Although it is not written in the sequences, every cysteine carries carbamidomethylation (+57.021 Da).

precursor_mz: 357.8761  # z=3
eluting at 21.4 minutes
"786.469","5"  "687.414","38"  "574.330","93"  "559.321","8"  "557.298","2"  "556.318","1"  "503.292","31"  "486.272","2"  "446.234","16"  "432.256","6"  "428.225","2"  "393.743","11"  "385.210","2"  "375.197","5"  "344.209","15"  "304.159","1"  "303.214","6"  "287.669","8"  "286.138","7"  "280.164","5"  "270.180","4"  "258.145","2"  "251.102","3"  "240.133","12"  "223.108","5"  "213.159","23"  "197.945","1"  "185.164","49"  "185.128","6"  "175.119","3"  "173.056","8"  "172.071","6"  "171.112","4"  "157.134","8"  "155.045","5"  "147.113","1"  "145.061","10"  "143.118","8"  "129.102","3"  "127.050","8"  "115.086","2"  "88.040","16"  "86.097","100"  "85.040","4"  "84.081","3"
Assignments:
84.081 → immonium K-17
86.097 → immonium L/I
88.040 → a(1)
129.102 → y(1)-18
143.118 → internal-GI-28
145.061 → a(2)
147.113 → y(1)
155.045 → b(2)-18
157.134 → internal-LA-28
171.112 → internal-GI
173.056 → b(2)
185.128 → internal-LA
185.164 → internal-IV-28
213.159 → internal-IV
258.145 → a(3)
270.180 → internal-GIV
286.138 → b(3)
287.669 → y(5)^2
303.214 → y(2)
344.209 → y(6)^2
385.210 → b(4)
393.743 → y(7)^2
428.225 → internal-AAER
432.256 → y(3)
486.272 → y(4)-17
503.292 → y(4)
556.318 → y(5)-18
557.298 → y(5)-17
574.330 → y(5)
687.414 → y(6)
Proposed sequence: DGIVLAAERK, 99%
Modifications: none; Cleavages seen: 8 of 9; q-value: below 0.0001; Protein's organism: Sordaria macrospora; Residues whose order the peaks leave open: D1-G2

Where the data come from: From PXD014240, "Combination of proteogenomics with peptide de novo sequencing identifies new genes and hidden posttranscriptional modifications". The specimen is from Sordaria macrospora. Conditions of this sample: strain: R19027 (wild type); genotype: wild type; genome: PRJNA391581; material: mycelium; time: 7 days; medium: BMM liquid medium; method: trypsin digestion, pH 8. Peptides were generated by digestion with trypsin.